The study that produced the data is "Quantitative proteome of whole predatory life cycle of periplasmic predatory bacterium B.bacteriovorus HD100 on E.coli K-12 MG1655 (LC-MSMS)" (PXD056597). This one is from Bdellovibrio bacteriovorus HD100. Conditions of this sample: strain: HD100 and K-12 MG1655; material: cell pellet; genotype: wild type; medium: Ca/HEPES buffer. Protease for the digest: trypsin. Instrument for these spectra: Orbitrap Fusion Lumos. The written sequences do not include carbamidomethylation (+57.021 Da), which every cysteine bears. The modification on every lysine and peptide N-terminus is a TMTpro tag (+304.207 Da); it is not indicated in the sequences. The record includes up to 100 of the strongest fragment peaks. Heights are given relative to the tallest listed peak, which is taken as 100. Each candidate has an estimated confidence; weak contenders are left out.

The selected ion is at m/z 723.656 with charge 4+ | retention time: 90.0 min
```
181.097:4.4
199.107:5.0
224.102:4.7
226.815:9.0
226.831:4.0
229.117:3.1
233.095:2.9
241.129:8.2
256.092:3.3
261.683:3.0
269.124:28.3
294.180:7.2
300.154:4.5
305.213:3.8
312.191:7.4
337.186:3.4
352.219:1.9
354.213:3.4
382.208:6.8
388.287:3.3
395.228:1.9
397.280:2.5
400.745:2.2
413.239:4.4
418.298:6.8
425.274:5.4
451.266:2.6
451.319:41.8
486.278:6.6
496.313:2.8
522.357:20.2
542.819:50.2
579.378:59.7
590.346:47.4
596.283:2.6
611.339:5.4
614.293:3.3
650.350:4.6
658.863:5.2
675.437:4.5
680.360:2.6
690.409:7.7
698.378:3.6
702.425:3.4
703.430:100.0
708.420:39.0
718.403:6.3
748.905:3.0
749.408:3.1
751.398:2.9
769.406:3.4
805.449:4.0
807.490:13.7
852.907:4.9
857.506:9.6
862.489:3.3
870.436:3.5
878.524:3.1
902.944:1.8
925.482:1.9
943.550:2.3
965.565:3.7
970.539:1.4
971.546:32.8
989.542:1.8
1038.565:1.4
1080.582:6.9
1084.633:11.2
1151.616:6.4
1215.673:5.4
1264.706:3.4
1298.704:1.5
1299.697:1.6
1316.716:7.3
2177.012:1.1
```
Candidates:
1. LGDLPGNLMTPTILADSAVEGAK | near certain
Calculated mass: 2890.5971 Da
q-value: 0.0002
Protein match: Probable cytosol aminopeptidase (pepA, Q6MH10)
Location: 187-209
Organism: Bdellovibrio bacteriovorus
Peak labels: 181.097: int TP-H2O, 199.107: int TP, 229.117: int DL, 233.095: int MT, 261.683: y2²⁺, 269.124: int PGN, 294.180: int PTI-H2O, 300.154: int TPT, 305.213: cleaved tag, 312.191: int PTI, 382.208: int LPGN, 413.239: int TPTI, 418.298: b1, 425.274: int PTIL, 451.319: y1, 496.313: int PTILA, 522.357: y2, 579.378: y3, 590.346: b3, 611.339: int PTILAD, 614.293: int PGNLMT, 675.437: a4, 690.409: y4-H2O, 703.430: b4, 708.420: y4, 807.490: y5, 857.506: b6, 878.524: y6, 943.550: a7, 965.565: y7, 971.546: b7, 1080.582: y8, 1084.633: b8, 1151.616: y9, 1215.673: b9, 1264.706: y10, 1298.704: b10-H2O, 1299.697: b10-NH3, 1316.716: b10